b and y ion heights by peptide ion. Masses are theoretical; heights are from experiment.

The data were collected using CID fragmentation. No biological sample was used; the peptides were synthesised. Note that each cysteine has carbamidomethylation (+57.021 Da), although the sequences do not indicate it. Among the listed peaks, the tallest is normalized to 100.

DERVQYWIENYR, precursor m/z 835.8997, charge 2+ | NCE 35
245.0768 (1) b2
338.1823 (1) y2
396.1878 (1) b6(2+)
401.1779 (1) b3
440.7192 (1) y6(2+)
452.2252 (3) y3
489.2274 (1) b7(2+)
500.2463 (1) b4
522.2509 (1) y7(2+)
545.7695 (1) b8(2+)
581.2678 (2) y4
586.2802 (1) y8(2+)
610.2908 (1) b9(2+)
628.3049 (1) b5
667.3122 (1) b10(2+)
694.3519 (2) y5
713.8649 (14) y10(2+)
748.8439 (1) b11(2+)
778.3862 (100) y11(2+)
791.3682 (4) b6
880.4312 (3) y6
977.4476 (1) b7
1043.4945 (3) y7
1090.5316 (2) b8
1171.5531 (4) y8
1219.5742 (5) b9
1270.6215 (4) y9
1333.6172 (1) b10
1496.6804 (1) b11

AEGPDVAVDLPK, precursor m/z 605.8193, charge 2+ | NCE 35
201.0870 (6) b2
244.1656 (11) y2
258.1085 (3) b3
355.1612 (1) b4
357.2496 (12) y3
371.2289 (1) y7(2+)
428.7424 (1) y8(2+)
470.1881 (4) b5
472.2766 (13) y4
477.2687 (21) y9(2+)
505.7795 (100) y10(2+)
569.2566 (16) b6
570.3008 (7) y11(2+)
571.3450 (16) y5
640.2937 (5) b7
642.3821 (61) y6
739.3621 (6) b8
741.4505 (12) y7
854.3890 (10) b9
856.4775 (6) y8
953.5302 (11) y9
967.4731 (12) b10
1010.5517 (45) y10
1064.5259 (1) b11
1139.5942 (1) y11

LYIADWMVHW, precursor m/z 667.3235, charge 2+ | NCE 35
205.0972 (7) y1
277.1547 (59) b2
342.1561 (33) y2
390.2387 (32) b3
437.1892 (2) y6(2+)
441.2245 (20) y3
461.2758 (13) b4
529.2498 (20) y8(2+)
565.2786 (20) b9(2+)
572.2650 (34) y4
576.3028 (20) b5
610.7815 (16) y9(2+)
758.3443 (34) y5
762.3821 (19) b6
873.3712 (44) y6
893.4226 (11) b7
944.4083 (85) y7
992.4910 (27) b8
1057.4924 (100) y8
1129.5499 (19) b9
1220.5558 (3) y9

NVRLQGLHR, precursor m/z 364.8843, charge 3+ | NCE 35
156.5926 (4) y2(2+)
175.1190 (5) y1
185.6135 (2) b3(2+)
213.1346 (4) y3(2+)
214.1186 (9) b2
241.6453 (9) y4(2+)
242.1555 (9) b4(2+)
305.6746 (1) y5(2+)
306.1848 (7) b5(2+)
312.1779 (20) y2
334.6956 (2) b6(2+)
362.2166 (1) y6(2+)
370.2197 (3) b3
391.2376 (3) b7(2+)
425.2619 (5) y3
440.2672 (100) y7(2+)
459.7670 (6) b8(2+)
482.2834 (30) y4
483.3038 (12) b4
489.8014 (24) y8(2+)
610.3420 (2) y5
611.3624 (3) b5
668.3839 (3) b6
723.4260 (1) y6
781.4679 (1) b7

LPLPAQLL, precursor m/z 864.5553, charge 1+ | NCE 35
245.1860 (1) y2
324.2282 (1) b3
373.2445 (2) y3
421.2809 (1) b4
444.2816 (1) y4
492.3181 (6) b5
541.3344 (100) y5
620.3766 (39) b6
654.4185 (16) y6
733.4607 (54) b7
751.4713 (13) y7

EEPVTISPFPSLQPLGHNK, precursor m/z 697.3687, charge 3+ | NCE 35
228.1217 (1) y4(2+)
259.0925 (2) b2
261.1557 (1) y2
284.6637 (1) y5(2+)
333.1901 (1) y6(2+)
356.1452 (1) b3
397.2194 (1) y7(2+)
398.2146 (1) y3
453.7614 (1) y8(2+)
455.2137 (1) b4
455.2361 (1) y4
497.2774 (1) y9(2+)
545.8038 (4) y10(2+)
556.2613 (1) b5
568.3202 (1) y5
619.3380 (4) y11(2+)
665.3729 (3) y6
667.8644 (17) y12(2+)
669.3454 (7) b6
711.3804 (100) y13(2+)
756.3774 (1) b7
767.9225 (36) y14(2+)
793.4315 (1) y7
818.4463 (46) y15(2+)
853.4302 (1) b8
867.9805 (4) y16(2+)
906.5156 (1) y8
915.4753 (1) b17(2+)
972.4967 (1) b18(2+)
993.5476 (1) y9
1000.4986 (1) b9
1090.6003 (2) y10
1184.5834 (1) b11
1237.6688 (1) y11
1297.6675 (1) b12
1334.7216 (1) y12
1421.7535 (1) y13
1425.7261 (1) b13

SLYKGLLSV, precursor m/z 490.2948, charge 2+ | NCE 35
201.1234 (31) b2
205.1183 (31) y2
318.2024 (10) y3
364.1867 (6) b3
388.2393 (2) b7(2+)
390.2367 (4) y7(2+)
431.2864 (8) y4
431.7553 (40) b8(2+)
446.7787 (3) y8(2+)
549.3031 (1) b5
616.4028 (9) y6
662.3872 (17) b6
775.4713 (59) b7
779.4662 (100) y7
862.5033 (27) b8
892.5502 (1) y8

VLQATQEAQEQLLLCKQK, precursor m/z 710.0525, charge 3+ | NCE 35
202.1368 (1) y3(2+)
213.1598 (3) b2
275.1714 (1) y2
282.1521 (1) y4(2+)
341.2183 (7) b3
395.2362 (1) y6(2+)
403.2664 (1) y3
412.2554 (5) b4
451.7782 (1) y7(2+)
513.3031 (3) b5
515.8075 (1) y8(2+)
563.2970 (2) y4
580.3288 (2) y9(2+)
641.3617 (2) b6
644.3581 (4) y10(2+)
676.3810 (1) y5
679.8766 (11) y11(2+)
744.3979 (16) y12(2+)
770.4043 (1) b7
789.4651 (1) y6
808.4272 (21) y13(2+)
841.4414 (1) b8
858.9511 (41) y14(2+)
894.4697 (71) y15(2+)
902.5492 (1) y7
927.4931 (1) b16(2+)
958.4990 (100) y16(2+)
969.5000 (1) b9
991.5224 (1) b17(2+)
1015.0410 (3) y17(2+)
1030.6078 (1) y8
1098.5426 (1) b10
1159.6504 (1) y9
1226.6012 (1) b11
1339.6852 (1) b12
1452.7693 (1) b13

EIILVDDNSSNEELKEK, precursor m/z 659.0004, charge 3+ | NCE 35
243.1339 (2) b2
259.1708 (1) y4(2+)
276.1554 (1) y2
356.2180 (2) b3
404.2504 (1) y3
445.2349 (1) y7(2+)
469.3021 (1) b4
532.2669 (1) y9(2+)
568.3705 (1) b5
589.2884 (1) y10(2+)
646.3770 (1) y5
646.8019 (9) y11(2+)
683.3974 (1) b6
704.3154 (100) y12(2+)
753.8495 (79) y13(2+)
798.4244 (1) b7
810.3916 (52) y14(2+)
850.4229 (1) b15(2+)
866.9336 (30) y15(2+)
923.4756 (1) y16(2+)
976.4946 (1) y8
1063.5266 (1) y9

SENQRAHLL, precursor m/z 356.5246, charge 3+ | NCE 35
132.1019 (2) y1
217.0819 (13) b2
227.1446 (1) y4(2+)
245.1860 (3) y2
305.1952 (1) y5(2+)
308.1459 (1) b5(2+)
331.1248 (1) b3
343.6645 (1) b6(2+)
369.2245 (4) y6(2+)
382.2449 (1) y3
412.1939 (10) b7(2+)
426.2459 (100) y7(2+)
453.2820 (1) y4
459.1834 (1) b4
468.7359 (12) b8(2+)
490.7672 (12) y8(2+)
609.3831 (1) y5
615.2845 (1) b5
686.3217 (1) b6
737.4417 (1) y6
823.3806 (1) b7

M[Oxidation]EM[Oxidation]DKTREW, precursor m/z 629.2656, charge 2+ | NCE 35
205.0972 (5) y1
277.0853 (14) b2
296.1479 (2) y4(2+)
334.1249 (6) b5(2+)
334.1397 (6) y2
360.1954 (16) y5(2+)
417.7089 (3) y6(2+)
424.1207 (11) b3
462.6993 (25) b7(2+)
490.2408 (39) y3
491.2266 (49) y7(2+)
527.2206 (91) b8(2+)
539.1476 (63) b4
555.7479 (14) y8(2+)
591.2885 (76) y4
667.2426 (10) b5
719.3835 (100) y5
768.2903 (7) b6
834.4105 (31) y6
924.3914 (10) b7
981.4459 (15) y7
1053.4340 (2) b8
1110.4884 (1) y8

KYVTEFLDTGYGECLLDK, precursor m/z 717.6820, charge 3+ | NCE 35
262.1397 (18) y2
292.1656 (1) b2
311.1658 (2) b5(2+)
324.6729 (2) y5(2+)
375.2238 (13) y3
389.1942 (2) y6(2+)
391.2340 (7) b3
417.7049 (5) y7(2+)
441.2420 (4) b7(2+)
488.3079 (13) y4
492.2816 (8) b4
499.2366 (24) y8(2+)
527.7473 (10) y9(2+)
549.2793 (18) b9(2+)
577.7900 (29) b10(2+)
578.2712 (29) y10(2+)
621.3243 (13) b5
635.7846 (16) y11(2+)
648.3385 (28) y5
659.3217 (58) b11(2+)
687.8325 (31) b12(2+)
692.3267 (7) y12(2+)
752.3538 (23) b13(2+)
765.8609 (9) y13(2+)
768.3926 (20) b6
777.3811 (25) y6
830.3821 (8) y14(2+)
832.3691 (13) b14(2+)
834.4026 (100) y7
881.4767 (34) b7
888.9111 (16) b15(2+)
930.4402 (4) y16(2+)
996.5037 (14) b8
997.4659 (39) y8
1002.9666 (50) b17(2+)
1054.4874 (12) y9
1097.5514 (7) b9
1154.5729 (15) b10
1155.5350 (13) y10
1270.5620 (5) y11
1317.6361 (2) b11
1374.6576 (1) b12